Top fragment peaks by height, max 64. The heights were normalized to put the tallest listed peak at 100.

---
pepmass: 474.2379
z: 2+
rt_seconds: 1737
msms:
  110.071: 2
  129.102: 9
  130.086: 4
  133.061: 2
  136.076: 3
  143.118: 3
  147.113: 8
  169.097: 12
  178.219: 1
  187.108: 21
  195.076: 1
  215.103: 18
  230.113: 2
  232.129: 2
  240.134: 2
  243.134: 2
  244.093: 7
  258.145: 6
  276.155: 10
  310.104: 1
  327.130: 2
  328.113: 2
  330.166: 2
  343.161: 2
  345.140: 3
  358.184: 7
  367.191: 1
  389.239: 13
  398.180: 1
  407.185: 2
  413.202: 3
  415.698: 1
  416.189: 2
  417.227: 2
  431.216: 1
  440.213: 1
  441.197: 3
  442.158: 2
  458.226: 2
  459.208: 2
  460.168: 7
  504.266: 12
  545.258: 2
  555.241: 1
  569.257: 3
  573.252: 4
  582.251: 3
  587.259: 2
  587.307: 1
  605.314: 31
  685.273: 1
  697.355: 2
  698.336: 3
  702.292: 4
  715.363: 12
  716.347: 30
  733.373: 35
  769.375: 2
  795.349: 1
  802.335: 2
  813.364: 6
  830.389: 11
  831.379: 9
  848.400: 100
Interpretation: VDQTDLEK
How sure: very strong, 99%
Modified residues: none | Calculated mass: 946.4607 Da | Precursor mass error: +0.5 ppm | Bonds covered: 7 of 7 | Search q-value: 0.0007 | Protein: Hydroxymethylglutaryl-CoA synthase, mitochondrial (HMGCS2, P54868) | Protein positions: 68-75 | Measured neutral mass: 946.461 Da | Order not fixed by the main ion series: none
Peak labels: {"y7+": 848.400, "y6+": 733.373, "y5+": 605.314, "y6-NH3+": 716.347, "a2+": 187.108, "b2+": 215.103, "y3+": 389.239, "y6-H2O+": 715.363, "y4+": 504.266, "y7-H2O+": 830.389, "y2+": 276.155, "y7-NH3+": 831.379, "y1-H2O+": 129.102, "y1+": 147.113, "y6-H2O++": 358.184, "int(DQ)": 244.093, "int(DQTD)": 460.168, "y2-H2O+": 258.145, "y1-NH3+": 130.086, "int(DQT)": 345.140, "b3+": 343.161, "int(TDLE)": 459.208, "int(LE)": 243.134, "int(QT)": 230.113, "int(TDL)": 330.166, "int(DQT-H2O)": 327.130, "y7-NH3++": 416.189, "int(QTDL)": 458.226, "y5-H2O+": 587.307, "y7-H2O++": 415.698, "y6++": 367.191}

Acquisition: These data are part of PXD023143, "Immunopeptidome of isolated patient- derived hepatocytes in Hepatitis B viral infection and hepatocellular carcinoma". Species of origin: Homo sapiens. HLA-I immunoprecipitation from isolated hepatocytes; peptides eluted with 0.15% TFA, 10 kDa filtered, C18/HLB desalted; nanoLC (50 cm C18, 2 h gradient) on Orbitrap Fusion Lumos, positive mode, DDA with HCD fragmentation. Sample details: extract: HLA-I bound peptides (immunoprecipitation). Enzyme: none (no digestion step). Spectra were recorded on Orbitrap Fusion Lumos using HCD fragmentation.